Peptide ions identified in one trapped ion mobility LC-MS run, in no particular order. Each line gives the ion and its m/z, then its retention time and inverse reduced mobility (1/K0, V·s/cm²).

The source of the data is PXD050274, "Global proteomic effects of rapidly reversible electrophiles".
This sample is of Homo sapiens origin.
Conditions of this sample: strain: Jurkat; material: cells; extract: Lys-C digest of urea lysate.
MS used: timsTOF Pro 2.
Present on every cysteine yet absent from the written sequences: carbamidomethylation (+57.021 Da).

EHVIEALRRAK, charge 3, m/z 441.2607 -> 1/K0 0.704, RT 18.5 min
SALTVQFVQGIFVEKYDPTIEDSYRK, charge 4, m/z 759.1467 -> 1/K0 0.959, RT 42.8 min
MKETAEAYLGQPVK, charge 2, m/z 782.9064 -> 1/K0 1.015, RT 25.3 min
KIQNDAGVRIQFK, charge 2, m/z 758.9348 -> 1/K0 1.023, RT 23.9 min
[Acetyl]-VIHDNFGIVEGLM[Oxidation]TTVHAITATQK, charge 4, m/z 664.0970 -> 1/K0 0.875, RT 49.1 min
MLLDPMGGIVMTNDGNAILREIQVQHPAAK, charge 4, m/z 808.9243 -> 1/K0 1.033, RT 45.2 min
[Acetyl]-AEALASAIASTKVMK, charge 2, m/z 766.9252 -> 1/K0 1.063, RT 31.4 min
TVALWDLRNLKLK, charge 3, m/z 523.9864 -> 1/K0 0.778, RT 37.8 min
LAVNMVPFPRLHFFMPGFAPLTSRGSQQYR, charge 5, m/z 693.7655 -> 1/K0 0.975, RT 45.9 min
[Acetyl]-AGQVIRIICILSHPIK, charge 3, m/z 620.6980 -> 1/K0 0.851, RT 53.3 min
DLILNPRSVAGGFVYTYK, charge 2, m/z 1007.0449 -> 1/K0 1.171, RT 40.8 min
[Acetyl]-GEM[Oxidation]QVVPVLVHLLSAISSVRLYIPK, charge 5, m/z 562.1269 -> 1/K0 0.867, RT 55.0 min
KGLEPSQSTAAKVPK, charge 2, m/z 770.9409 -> 1/K0 1.060, RT 17.9 min
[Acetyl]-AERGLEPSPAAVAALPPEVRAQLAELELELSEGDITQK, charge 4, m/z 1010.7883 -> 1/K0 1.188, RT 54.1 min
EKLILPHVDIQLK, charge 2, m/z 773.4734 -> 1/K0 1.035, RT 35.2 min
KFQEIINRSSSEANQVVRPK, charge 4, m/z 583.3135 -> 1/K0 0.850, RT 24.9 min
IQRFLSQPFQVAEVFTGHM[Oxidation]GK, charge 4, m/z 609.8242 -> 1/K0 0.902, RT 39.3 min
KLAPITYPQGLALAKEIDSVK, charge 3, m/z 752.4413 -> 1/K0 0.999, RT 38.0 min
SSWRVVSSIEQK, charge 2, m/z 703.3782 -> 1/K0 0.994, RT 26.7 min
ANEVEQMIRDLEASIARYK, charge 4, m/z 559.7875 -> 1/K0 0.802, RT 50.9 min
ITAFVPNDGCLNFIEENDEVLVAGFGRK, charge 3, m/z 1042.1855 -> 1/K0 1.014, RT 47.2 min
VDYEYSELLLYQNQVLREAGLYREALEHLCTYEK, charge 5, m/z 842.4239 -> 1/K0 0.999, RT 49.7 min
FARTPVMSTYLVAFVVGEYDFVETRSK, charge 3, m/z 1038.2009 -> 1/K0 1.227, RT 52.5 min
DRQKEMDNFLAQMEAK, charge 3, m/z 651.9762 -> 1/K0 0.824, RT 33.9 min
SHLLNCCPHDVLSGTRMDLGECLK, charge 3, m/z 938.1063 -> 1/K0 1.088, RT 31.9 min
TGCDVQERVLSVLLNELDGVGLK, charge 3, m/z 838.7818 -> 1/K0 1.025, RT 55.1 min
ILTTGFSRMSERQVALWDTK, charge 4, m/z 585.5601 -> 1/K0 0.850, RT 34.2 min
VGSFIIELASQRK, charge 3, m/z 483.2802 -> 1/K0 0.769, RT 35.4 min
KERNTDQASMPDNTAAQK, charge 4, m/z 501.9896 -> 1/K0 0.747, RT 14.4 min
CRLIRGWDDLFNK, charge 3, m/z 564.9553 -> 1/K0 0.805, RT 34.9 min
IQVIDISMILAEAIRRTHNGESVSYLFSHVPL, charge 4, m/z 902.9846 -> 1/K0 0.973, RT 55.5 min
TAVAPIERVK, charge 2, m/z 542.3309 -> 1/K0 0.890, RT 20.5 min
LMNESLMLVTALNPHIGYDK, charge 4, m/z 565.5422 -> 1/K0 0.816, RT 44.0 min
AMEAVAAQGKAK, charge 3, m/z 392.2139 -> 1/K0 0.727, RT 15.3 min
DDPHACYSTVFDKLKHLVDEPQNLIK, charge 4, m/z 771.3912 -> 1/K0 0.944, RT 43.5 min
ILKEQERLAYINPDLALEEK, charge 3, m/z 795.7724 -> 1/K0 0.950, RT 33.3 min
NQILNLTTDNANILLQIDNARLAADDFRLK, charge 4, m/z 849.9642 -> 1/K0 1.037, RT 47.0 min
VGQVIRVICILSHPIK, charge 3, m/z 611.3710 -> 1/K0 0.863, RT 37.7 min
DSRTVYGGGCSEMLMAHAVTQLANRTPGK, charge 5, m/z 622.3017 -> 1/K0 0.876, RT 35.4 min
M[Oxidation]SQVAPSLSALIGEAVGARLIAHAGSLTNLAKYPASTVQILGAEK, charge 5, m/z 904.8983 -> 1/K0 1.116, RT 51.0 min
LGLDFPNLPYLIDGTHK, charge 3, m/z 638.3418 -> 1/K0 0.887, RT 46.6 min
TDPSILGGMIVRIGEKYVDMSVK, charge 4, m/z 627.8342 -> 1/K0 0.866, RT 49.0 min
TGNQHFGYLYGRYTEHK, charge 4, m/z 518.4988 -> 1/K0 0.740, RT 23.8 min
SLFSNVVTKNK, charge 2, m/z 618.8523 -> 1/K0 0.955, RT 27.1 min
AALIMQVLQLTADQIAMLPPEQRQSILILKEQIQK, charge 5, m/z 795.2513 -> 1/K0 0.967, RT 56.0 min
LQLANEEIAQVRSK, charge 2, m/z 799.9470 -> 1/K0 1.100, RT 27.5 min
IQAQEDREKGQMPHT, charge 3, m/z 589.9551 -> 1/K0 0.851, RT 16.6 min
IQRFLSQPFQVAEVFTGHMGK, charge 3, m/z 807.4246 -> 1/K0 1.034, RT 41.9 min
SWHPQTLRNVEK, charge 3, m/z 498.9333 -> 1/K0 0.764, RT 21.2 min
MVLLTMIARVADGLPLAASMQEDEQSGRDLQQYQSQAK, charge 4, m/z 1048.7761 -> 1/K0 1.196, RT 52.1 min
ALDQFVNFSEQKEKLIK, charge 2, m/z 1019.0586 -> 1/K0 1.183, RT 33.6 min
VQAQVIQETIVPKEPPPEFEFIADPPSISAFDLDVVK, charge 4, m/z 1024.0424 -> 1/K0 1.186, RT 50.6 min
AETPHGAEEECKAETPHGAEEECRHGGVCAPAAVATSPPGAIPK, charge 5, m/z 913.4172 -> 1/K0 1.059, RT 23.4 min
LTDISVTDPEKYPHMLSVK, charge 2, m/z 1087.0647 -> 1/K0 1.251, RT 32.9 min
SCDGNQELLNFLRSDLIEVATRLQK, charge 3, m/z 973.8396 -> 1/K0 1.143, RT 53.2 min
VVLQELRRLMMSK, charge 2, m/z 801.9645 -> 1/K0 1.069, RT 36.3 min
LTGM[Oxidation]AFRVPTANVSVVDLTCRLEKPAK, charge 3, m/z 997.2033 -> 1/K0 1.163, RT 36.6 min
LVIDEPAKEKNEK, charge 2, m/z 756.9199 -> 1/K0 1.001, RT 18.5 min
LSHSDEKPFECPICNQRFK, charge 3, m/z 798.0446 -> 1/K0 0.914, RT 24.2 min
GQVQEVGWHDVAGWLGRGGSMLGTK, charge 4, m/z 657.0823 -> 1/K0 0.901, RT 40.5 min
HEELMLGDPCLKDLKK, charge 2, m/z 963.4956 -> 1/K0 1.150, RT 28.1 min
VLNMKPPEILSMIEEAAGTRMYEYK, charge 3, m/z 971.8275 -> 1/K0 1.140, RT 49.2 min